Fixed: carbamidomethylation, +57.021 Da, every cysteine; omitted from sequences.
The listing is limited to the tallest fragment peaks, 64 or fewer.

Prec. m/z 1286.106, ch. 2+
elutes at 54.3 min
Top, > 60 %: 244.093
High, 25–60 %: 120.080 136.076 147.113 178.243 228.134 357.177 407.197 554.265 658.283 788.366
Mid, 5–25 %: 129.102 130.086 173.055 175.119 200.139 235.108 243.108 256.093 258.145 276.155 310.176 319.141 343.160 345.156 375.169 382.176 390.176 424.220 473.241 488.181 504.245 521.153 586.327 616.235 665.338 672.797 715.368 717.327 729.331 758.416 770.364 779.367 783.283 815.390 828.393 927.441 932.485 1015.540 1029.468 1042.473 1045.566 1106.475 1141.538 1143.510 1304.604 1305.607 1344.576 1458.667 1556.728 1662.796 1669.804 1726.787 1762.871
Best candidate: DGAIFNGAVGSTLYVDEM[Oxidation]ELYYK (0.99)
Mods: oxidation on M18; Formula: C116H171N25O39S; Share of listed intensity explained: 52%; Backbone bonds with an ion: 11 of 22; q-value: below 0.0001; Precursor neutral mass: 2570.197 Da; Stretches of unproven order: D1-G2, N6-V9, G10-V15, D16-M18
Explained peaks: y1 147.113; y2 310.176; y3 473.241; y4 586.327; y5 715.368; y8 1106.475; y14 1726.787; b2 173.055; b3 244.093; b4 357.177; b5 504.245; y1-H2O 129.102; y1-NH3 130.086; y7-CH4SO 927.441; y8-CH4SO 1042.473; y9-CH4SO 1141.538; y10-CH4SO 1304.604; y14-CH4SO 1662.796; b7-NH3 658.283; b9-NH3 828.393; internal GAV 228.134; internal NGA 243.108; internal FNG 319.141; internal FNGA 390.176; internal DEM[Oxidation]E 521.153; imm F 120.080; imm Y 136.076; y10-CH4SO iso1 1305.607

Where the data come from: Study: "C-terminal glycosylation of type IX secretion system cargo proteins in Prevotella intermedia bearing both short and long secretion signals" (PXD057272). This one is from Prevotella intermedia ATCC 25611 = DSM 20706. Recorded for this sample: strain: ATCC 25611; medium: brain-heart infusion and tryptic soy broth with hemin, vitamin K and cysteine; time: 24 h growth. Digestion: trypsin. The measurements were made on Orbitrap Fusion Lumos.